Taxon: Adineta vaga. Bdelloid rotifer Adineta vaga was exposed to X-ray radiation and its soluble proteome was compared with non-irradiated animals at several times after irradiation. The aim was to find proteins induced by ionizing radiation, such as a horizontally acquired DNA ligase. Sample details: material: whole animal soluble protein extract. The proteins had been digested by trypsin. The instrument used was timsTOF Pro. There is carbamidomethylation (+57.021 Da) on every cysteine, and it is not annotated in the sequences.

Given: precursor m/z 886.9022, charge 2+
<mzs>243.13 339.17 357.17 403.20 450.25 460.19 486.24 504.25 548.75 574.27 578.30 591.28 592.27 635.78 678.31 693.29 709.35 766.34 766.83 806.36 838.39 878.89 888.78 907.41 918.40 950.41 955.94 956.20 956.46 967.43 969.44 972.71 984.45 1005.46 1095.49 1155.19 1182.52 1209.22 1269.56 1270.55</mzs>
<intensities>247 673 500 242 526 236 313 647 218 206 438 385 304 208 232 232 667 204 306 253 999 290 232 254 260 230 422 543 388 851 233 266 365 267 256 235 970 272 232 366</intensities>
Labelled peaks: 243.13 (b2), 339.17 (b3-18), 357.17 (b3), 450.25 (y3), 486.24 (b4-18), 504.25 (b4), 578.30 (y4), 591.28 (b5), 678.31 (b6), 709.35 (y5), 806.36 (b7), 838.39 (y6), 918.40 (b8-17), 950.41 (y7-17), 967.43 (y7), 1095.49 (y8), 1182.52 (y9), 1269.56 (y10)
Candidates, best first:
#1 EINFSSQEEMQQFR [very high]
Modifications: none; Monoisotopic mass: 1771.7835 Da; Backbone bonds with an ion: 10 of 13; Residues whose order the peaks leave open: E1-I2, Q12-R14